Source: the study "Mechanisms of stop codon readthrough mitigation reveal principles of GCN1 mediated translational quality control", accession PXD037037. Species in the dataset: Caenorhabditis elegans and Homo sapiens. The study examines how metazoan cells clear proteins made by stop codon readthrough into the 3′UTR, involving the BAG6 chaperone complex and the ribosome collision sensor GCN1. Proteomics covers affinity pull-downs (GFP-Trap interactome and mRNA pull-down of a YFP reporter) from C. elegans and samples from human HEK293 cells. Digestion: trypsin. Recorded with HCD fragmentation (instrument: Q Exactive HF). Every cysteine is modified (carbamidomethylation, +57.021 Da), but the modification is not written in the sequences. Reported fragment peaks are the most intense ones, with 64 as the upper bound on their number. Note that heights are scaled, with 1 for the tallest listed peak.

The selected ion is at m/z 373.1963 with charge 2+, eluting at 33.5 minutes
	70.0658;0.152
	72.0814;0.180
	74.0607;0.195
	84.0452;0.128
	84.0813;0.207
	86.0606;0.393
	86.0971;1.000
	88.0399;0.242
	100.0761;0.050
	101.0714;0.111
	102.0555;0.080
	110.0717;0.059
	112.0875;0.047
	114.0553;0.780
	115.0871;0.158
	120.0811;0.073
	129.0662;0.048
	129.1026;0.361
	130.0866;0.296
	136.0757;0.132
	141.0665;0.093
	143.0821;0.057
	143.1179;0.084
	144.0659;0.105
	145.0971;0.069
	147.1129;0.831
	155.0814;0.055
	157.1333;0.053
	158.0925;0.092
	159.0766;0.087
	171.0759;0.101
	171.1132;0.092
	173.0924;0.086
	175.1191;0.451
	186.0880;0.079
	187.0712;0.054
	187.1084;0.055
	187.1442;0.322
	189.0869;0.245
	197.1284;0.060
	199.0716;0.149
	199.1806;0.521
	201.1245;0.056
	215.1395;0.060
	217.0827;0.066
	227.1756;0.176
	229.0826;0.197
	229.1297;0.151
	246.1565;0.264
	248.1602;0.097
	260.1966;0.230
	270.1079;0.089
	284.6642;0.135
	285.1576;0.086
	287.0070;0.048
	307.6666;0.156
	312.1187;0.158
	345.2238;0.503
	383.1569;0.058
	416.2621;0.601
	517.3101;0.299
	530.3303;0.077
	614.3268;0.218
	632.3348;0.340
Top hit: [+42.0106]-ADTAVAR, 99%
Modified residues: acetylation on the N-terminus; Calculated monoisotopic mass: 744.3766 Da; Precursor mass error: +1.9 ppm; Explained intensity: 43%; Protein match: Large ribosomal subunit protein eL33 (rpl-35A, P49180); Location: 2-8; Species: Caenorhabditis elegans; Precursor neutral mass: 744.378 Da; Stretches of unproven order: none
Annotated peaks: Imm-V = 72.08; Imm-T = 74.06; a1 = 86.06; Imm-D = 88.04; Imm-R-NH3 = 112.09; b1 = 114.06; y1-NH3 = 158.09; y1 = 175.12; b2 = 229.08; y2-NH3 = 229.13; y2 = 246.16; y6-H2O++ = 307.67; b3-H2O = 312.12; y3 = 345.22; b4-H2O = 383.16; y4 = 416.26; y5 = 517.31; y6-H2O = 614.33; y6 = 632.33